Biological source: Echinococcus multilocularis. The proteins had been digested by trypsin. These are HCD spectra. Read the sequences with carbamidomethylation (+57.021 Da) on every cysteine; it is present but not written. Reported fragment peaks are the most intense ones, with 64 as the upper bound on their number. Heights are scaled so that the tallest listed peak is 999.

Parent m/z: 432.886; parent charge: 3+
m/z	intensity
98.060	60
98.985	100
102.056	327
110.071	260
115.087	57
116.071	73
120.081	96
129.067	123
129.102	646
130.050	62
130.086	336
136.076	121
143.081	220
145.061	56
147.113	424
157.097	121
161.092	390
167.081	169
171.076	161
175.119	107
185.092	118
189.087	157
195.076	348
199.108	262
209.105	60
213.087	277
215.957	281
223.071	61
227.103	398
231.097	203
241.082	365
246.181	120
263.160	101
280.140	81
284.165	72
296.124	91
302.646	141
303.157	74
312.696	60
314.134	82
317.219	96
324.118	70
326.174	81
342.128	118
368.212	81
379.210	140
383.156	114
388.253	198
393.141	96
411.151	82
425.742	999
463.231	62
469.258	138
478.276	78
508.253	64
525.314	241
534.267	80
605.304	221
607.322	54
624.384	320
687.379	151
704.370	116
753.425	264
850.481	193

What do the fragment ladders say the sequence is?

The precursor, m/z 432.886 with charge state 3+, has neutral mass 1295.636 Da.

y ladder, starting at 19.018 for water plus a proton, read from the C-terminus:
y1 147.113: +128.095 = K
y2 246.181: +99.068 = V
y3 317.219: +71.038 = A
y4 388.253: +71.034 = A
y5 525.314: +137.061 = H
y6 624.384: +99.070 = V
y7 753.425: +129.041 = E
y8 850.481: +97.056 = P
From the final y ion to the whole peptide (MH+): 446.16 = an open gap

What the steps support is <gap 446.16>PEVHAAVK; they leave the rest open.

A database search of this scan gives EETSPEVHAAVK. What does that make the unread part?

EETS weighs 446.165, for the gap of 446.16.
The whole peptide comes to 1295.636 Da, against 1295.636 measured.

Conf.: high, 99%
Explained peaks:
102.056 a1
110.071 Imm-H
115.087 int. AA-CO
129.102 y1-H2O
130.086 y1-NH3
143.081 int. AA
147.113 y1
157.097 int. SP-CO
161.092 int. TS-CO
167.081 int. SP-H2O
171.076 int. TS-H2O
185.092 int. SP
189.087 int. TS
199.108 int. PE-CO
209.105 int. HA
227.103 int. PE
231.097 a2
241.082 b2-H2O
246.181 y2
263.160 y5++
280.140 int. HAA
296.124 int. SPE-H2O
312.696 y6++
314.134 int. SPE
317.219 y3
342.128 b3-H2O
368.212 y7-H2O++
379.210 int. VHAA
388.253 y4
425.742 y8++
463.231 int. PEVH
469.258 y9++
525.314 y5
534.267 int. PEVHA
605.304 int. PEVHAA
624.384 y6
753.425 y7
850.481 y8